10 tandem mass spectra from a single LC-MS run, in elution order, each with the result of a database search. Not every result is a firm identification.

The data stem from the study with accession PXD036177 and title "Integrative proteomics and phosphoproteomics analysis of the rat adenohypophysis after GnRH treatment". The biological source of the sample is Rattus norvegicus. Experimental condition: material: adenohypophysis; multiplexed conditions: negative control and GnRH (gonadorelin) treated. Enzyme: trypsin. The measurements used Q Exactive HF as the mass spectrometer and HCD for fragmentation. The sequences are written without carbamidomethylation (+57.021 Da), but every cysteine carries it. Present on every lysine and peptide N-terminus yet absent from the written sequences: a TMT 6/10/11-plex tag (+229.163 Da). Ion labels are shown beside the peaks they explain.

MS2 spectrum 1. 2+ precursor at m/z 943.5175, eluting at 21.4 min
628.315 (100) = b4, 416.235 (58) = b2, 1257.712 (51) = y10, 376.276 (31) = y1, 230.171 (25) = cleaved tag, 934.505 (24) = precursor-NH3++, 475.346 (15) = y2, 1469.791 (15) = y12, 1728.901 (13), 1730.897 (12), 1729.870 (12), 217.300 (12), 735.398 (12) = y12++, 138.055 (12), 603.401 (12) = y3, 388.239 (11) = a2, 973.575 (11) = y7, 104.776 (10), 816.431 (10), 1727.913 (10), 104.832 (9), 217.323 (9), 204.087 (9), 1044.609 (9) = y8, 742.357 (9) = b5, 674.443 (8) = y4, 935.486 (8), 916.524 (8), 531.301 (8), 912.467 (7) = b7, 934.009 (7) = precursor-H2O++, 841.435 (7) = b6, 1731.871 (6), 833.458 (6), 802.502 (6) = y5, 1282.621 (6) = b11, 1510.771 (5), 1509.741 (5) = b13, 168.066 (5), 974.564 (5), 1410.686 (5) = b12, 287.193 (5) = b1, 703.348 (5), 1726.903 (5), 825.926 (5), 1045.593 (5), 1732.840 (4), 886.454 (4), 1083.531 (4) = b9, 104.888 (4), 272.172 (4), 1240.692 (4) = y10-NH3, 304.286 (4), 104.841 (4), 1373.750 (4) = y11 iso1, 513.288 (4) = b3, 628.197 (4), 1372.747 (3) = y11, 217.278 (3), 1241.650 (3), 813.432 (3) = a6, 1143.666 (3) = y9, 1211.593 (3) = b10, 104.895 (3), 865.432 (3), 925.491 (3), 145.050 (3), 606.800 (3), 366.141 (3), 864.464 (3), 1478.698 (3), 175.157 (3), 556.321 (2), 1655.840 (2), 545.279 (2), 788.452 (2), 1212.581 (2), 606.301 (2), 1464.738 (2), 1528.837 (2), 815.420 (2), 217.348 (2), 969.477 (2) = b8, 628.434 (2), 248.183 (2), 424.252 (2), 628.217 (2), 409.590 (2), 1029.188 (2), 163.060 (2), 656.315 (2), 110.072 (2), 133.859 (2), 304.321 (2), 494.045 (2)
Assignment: GEPN[+0.9840]NVAGNQAQVK at M+1 (prob. 90%)
Source protein: Peptidyl-prolyl cis-trans isomerase FKBP4 (Fkbp4, Q9QVC8) | Location: 442-455

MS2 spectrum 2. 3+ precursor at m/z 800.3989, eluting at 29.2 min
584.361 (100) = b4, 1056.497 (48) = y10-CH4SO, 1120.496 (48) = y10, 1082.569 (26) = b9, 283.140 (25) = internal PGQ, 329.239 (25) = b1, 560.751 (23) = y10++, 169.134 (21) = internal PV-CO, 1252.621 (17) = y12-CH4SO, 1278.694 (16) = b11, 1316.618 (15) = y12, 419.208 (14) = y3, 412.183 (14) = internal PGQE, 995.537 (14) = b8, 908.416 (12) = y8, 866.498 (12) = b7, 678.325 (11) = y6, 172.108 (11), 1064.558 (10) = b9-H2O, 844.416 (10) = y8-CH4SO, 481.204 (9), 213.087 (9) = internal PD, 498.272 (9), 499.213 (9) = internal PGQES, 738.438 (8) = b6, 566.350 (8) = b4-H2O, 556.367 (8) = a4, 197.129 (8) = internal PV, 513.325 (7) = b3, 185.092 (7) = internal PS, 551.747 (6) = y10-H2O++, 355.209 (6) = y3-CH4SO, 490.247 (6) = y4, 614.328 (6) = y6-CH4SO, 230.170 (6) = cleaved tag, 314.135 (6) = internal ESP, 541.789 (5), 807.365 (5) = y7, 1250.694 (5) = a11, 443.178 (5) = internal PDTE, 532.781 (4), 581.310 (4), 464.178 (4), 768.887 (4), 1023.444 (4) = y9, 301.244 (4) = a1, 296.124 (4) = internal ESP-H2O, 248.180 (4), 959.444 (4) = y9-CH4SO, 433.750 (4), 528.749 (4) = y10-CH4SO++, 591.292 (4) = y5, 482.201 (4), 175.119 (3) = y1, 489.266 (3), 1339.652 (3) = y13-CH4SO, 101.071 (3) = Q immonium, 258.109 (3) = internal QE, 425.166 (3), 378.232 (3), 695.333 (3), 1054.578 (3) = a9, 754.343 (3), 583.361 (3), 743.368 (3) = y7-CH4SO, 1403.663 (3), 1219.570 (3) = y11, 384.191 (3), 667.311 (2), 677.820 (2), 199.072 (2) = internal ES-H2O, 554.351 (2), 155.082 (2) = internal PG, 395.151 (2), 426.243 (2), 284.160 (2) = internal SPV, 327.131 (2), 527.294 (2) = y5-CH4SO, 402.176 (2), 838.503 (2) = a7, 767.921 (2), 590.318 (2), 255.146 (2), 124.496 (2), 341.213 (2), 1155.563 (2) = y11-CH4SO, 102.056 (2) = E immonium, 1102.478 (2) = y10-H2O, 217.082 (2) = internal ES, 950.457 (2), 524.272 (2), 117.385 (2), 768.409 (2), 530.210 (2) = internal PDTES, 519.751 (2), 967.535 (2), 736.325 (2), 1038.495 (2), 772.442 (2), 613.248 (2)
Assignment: VPSAPGQESPVPDTESTAPM[+15.9949]R at M+1 (prob. 85%); else VPSAPGQESPVPDTESTAP[+15.9949]MR at M+1 (prob. 15%)
Positional isomers that this scan does not fully resolve.

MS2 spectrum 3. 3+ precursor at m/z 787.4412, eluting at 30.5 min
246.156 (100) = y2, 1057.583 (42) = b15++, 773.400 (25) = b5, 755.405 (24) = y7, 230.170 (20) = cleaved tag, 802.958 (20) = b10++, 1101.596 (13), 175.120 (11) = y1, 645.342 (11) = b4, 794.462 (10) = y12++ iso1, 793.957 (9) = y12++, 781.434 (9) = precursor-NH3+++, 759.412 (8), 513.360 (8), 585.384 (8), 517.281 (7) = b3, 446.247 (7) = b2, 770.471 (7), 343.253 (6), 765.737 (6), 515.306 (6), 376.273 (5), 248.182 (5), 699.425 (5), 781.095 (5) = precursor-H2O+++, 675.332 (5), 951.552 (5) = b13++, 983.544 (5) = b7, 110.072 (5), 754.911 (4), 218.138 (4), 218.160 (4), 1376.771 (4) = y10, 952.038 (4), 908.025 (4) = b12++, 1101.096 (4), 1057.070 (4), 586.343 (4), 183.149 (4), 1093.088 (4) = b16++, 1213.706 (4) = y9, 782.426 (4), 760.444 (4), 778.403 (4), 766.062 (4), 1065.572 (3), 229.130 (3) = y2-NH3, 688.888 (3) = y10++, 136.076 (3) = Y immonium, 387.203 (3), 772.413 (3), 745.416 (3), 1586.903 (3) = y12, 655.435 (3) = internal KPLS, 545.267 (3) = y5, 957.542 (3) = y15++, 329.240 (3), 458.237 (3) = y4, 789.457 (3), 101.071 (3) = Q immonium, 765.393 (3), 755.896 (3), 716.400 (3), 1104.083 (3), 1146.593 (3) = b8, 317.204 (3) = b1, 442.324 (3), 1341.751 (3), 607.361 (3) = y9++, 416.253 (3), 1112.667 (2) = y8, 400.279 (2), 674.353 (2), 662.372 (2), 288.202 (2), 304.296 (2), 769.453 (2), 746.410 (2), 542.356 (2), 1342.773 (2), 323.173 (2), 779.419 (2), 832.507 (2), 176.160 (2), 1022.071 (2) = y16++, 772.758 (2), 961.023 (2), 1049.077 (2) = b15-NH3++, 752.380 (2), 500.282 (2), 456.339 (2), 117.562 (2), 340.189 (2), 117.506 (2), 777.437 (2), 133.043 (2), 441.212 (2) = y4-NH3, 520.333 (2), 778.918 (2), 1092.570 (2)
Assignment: SEAQQPIYTKPLSPDAR at M+1 (prob. 99%)
Source protein: LIM domain and actin-binding protein 1 (Lima1, F1LR10) | Location: 348-364

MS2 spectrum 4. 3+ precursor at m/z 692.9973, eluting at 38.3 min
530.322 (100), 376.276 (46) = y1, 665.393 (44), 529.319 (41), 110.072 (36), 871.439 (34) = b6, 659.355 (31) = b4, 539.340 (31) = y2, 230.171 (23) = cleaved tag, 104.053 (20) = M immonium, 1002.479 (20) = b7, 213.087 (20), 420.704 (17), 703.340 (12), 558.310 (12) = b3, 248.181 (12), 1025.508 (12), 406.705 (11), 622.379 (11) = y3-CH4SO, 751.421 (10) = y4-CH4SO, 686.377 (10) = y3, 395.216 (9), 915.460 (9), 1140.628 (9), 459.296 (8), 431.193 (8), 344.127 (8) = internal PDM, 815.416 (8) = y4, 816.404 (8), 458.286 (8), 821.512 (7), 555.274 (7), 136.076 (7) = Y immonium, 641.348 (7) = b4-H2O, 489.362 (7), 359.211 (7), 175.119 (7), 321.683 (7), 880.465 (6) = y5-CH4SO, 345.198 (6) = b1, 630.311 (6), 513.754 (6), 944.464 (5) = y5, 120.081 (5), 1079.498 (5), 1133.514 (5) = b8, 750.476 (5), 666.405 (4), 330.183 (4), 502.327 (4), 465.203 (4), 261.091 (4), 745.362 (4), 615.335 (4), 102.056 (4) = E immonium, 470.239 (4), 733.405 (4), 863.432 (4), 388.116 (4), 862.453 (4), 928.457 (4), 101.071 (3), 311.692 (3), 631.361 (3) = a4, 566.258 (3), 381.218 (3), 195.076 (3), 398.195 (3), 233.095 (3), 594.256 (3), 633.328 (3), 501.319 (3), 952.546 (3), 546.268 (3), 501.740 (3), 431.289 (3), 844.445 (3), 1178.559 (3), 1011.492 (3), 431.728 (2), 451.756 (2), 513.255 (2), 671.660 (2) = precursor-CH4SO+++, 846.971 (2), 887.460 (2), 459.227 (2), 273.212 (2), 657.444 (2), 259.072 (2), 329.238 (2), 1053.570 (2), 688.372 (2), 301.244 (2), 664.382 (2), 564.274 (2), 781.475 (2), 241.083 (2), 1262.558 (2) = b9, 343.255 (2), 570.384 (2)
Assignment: N[+0.9840]NVTPDMMEEM[+15.9949]YK (prob. 98%)

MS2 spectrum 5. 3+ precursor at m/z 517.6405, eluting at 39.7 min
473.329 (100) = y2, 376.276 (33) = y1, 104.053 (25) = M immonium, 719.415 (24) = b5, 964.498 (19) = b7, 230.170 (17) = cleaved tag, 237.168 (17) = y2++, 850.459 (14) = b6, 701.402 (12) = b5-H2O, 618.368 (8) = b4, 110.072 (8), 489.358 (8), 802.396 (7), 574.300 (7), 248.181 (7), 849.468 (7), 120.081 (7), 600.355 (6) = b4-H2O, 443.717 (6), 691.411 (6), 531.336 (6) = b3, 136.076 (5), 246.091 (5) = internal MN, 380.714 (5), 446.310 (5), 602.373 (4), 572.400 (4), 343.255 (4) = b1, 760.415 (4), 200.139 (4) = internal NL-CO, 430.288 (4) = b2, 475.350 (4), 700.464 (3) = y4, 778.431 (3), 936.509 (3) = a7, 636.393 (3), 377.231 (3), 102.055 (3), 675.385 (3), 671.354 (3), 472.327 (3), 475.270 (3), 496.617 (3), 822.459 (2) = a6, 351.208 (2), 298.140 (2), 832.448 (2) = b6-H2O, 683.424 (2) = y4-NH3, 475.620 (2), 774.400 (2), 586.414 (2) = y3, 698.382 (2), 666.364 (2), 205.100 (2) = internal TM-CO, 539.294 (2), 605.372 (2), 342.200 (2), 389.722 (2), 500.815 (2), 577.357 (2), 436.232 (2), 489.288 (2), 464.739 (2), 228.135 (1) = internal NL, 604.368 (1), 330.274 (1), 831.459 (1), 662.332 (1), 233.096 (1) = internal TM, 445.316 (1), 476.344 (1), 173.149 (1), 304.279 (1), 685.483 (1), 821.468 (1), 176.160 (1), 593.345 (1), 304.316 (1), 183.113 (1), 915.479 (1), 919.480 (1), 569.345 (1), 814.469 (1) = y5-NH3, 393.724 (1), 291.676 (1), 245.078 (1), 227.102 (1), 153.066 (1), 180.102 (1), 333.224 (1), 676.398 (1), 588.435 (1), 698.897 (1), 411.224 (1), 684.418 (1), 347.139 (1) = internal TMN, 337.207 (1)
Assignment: LSTSTMNLPK at M+1 (prob. 99%)
Source protein: MAP7 domain-containing protein 2 (Map7d2, D4A4L4) | Location: 203-212

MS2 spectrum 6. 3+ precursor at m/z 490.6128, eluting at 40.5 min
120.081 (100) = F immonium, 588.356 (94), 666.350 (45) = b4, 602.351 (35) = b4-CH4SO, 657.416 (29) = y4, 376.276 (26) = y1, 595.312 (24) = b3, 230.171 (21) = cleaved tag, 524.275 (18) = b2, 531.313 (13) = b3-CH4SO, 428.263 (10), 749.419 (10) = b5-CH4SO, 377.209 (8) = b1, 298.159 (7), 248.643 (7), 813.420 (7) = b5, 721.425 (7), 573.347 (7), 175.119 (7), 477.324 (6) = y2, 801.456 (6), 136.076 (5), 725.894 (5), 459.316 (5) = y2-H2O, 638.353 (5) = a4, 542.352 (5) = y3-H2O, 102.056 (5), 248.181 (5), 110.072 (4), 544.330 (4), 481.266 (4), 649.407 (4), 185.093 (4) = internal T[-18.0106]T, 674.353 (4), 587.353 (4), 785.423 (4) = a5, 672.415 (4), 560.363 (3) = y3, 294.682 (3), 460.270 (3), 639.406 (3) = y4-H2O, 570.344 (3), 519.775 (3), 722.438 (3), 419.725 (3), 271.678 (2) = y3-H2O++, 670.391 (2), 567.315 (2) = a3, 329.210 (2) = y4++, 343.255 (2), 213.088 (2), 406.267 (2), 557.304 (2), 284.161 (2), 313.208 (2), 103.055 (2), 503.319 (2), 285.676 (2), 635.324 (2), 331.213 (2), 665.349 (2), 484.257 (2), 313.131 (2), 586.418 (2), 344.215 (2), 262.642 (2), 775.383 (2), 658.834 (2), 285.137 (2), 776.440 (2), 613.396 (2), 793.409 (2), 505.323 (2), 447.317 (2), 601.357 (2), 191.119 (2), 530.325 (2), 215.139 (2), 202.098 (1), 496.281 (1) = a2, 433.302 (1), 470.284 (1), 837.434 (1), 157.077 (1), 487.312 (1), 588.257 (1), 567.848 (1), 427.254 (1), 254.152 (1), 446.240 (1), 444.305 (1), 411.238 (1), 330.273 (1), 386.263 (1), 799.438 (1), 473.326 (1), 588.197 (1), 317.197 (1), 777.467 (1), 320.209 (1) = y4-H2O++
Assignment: M[+15.9949]FAAFPT[-18.0106]TK (prob. 75%); else M[+15.9949]FAAFPTT[-18.0106]K (prob. 15%)
Positional isomers that this scan does not fully resolve.

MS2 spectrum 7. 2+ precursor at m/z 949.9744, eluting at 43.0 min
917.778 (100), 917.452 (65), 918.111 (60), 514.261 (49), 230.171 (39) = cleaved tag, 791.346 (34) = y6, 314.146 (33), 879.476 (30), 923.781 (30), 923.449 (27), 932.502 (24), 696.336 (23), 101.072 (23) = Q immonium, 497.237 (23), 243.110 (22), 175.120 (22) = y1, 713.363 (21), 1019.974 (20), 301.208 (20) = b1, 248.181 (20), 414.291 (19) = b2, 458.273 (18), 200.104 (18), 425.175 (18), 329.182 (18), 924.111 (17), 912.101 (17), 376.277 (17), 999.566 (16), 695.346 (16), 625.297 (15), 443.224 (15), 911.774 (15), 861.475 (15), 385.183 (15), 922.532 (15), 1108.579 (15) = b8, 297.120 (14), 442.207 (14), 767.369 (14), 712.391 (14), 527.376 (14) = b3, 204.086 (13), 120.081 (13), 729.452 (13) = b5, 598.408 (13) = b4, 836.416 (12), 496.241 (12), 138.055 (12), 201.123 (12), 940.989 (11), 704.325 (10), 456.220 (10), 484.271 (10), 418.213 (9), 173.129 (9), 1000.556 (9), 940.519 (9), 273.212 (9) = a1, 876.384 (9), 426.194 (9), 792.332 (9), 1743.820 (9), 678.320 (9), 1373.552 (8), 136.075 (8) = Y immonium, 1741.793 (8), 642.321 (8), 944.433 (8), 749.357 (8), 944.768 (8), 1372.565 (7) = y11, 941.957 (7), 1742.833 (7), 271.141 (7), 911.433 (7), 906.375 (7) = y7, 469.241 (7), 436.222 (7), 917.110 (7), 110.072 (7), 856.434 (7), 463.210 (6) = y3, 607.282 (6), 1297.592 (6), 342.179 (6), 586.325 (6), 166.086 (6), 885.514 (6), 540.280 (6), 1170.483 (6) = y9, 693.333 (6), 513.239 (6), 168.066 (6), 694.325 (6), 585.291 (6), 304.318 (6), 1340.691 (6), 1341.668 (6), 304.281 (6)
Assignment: ALLAMYTN[+0.9840]QAEQCR (prob. 80%); else something else (prob. 20%)

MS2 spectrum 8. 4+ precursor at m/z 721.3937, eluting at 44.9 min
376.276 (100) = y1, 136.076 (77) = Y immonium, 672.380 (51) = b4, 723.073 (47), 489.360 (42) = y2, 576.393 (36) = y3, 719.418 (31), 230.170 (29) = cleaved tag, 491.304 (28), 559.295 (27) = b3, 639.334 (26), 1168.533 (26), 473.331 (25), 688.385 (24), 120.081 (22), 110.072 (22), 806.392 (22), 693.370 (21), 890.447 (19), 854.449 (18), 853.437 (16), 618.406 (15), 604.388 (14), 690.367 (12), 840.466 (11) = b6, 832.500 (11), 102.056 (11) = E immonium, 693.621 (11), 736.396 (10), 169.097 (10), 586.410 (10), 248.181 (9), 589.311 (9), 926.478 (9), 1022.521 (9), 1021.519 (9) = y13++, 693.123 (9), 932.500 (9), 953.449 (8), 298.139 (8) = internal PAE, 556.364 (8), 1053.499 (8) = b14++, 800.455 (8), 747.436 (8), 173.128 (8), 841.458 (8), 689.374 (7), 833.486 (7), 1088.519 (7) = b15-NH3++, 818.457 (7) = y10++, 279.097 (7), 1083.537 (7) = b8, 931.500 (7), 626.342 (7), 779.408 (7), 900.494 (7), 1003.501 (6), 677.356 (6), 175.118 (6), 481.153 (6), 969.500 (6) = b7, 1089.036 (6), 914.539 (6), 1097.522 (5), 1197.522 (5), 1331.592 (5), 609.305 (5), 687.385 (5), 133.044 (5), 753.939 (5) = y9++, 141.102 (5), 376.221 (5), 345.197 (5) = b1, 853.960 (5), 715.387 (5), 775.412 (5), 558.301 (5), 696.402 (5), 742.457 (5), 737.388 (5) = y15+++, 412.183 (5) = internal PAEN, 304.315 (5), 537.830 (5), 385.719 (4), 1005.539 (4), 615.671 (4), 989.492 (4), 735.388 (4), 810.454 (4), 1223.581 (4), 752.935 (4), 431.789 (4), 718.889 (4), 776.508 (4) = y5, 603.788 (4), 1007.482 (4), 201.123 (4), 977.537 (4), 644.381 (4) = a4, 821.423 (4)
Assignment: DVDLPAENYEKDEESLSLK at M+1 (prob. 95%)
Source protein: Multiple PDZ domain protein (Mpdz, O55164) | Location: 479-497

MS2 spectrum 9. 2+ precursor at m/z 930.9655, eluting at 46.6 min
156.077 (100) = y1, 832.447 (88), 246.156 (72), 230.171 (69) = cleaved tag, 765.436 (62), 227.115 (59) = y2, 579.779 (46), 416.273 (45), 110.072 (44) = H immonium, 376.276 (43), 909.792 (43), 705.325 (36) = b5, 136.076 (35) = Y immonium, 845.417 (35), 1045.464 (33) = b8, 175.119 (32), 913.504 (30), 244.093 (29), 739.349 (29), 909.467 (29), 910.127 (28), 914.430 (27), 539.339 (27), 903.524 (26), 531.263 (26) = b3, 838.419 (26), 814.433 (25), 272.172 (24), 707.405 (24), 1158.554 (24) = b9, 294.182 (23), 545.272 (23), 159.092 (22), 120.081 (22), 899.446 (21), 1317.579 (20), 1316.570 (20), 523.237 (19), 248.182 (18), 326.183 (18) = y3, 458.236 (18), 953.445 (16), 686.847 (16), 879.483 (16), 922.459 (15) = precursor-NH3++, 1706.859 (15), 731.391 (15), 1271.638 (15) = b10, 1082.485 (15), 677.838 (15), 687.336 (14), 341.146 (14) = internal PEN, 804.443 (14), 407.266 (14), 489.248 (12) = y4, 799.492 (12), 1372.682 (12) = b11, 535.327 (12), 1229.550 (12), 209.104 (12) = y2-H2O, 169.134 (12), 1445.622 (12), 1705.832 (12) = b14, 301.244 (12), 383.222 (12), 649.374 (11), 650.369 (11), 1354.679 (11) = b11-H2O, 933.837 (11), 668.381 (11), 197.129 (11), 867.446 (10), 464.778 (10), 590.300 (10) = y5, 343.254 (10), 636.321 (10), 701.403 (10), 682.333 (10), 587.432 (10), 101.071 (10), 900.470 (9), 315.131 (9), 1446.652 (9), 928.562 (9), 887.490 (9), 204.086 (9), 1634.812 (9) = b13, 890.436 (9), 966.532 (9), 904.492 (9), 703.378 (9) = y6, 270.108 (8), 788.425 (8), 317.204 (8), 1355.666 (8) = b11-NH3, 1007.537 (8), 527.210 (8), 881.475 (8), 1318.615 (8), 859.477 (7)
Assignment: GEDSSPENILTYVAH (prob. 99%)
Source protein: Receptor-type tyrosine-protein phosphatase N2 (Ptprn2, Q63475) | Location: 181-195

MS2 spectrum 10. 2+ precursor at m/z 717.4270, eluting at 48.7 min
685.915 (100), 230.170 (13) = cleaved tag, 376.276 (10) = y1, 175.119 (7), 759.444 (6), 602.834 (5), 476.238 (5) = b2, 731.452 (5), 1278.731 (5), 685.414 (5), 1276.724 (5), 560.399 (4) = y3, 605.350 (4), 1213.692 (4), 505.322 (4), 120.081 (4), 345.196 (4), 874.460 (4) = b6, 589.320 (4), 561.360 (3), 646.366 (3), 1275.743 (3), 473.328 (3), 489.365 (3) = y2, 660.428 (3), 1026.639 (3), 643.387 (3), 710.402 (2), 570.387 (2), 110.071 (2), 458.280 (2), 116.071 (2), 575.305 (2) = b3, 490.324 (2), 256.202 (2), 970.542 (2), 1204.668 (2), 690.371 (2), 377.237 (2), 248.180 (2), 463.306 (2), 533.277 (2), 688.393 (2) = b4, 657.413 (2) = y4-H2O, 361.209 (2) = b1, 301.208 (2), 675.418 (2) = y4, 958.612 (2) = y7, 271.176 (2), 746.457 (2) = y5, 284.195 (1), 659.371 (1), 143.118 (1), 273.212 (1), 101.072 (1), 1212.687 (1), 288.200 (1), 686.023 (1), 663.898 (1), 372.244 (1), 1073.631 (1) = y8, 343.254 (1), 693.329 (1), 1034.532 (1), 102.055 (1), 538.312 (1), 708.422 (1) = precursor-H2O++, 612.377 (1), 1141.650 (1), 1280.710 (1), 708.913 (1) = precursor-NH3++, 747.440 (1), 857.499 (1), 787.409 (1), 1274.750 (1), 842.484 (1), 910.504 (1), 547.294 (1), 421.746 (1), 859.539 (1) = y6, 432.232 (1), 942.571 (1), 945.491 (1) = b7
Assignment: MN[+0.9840]VLADALK (prob. 90%)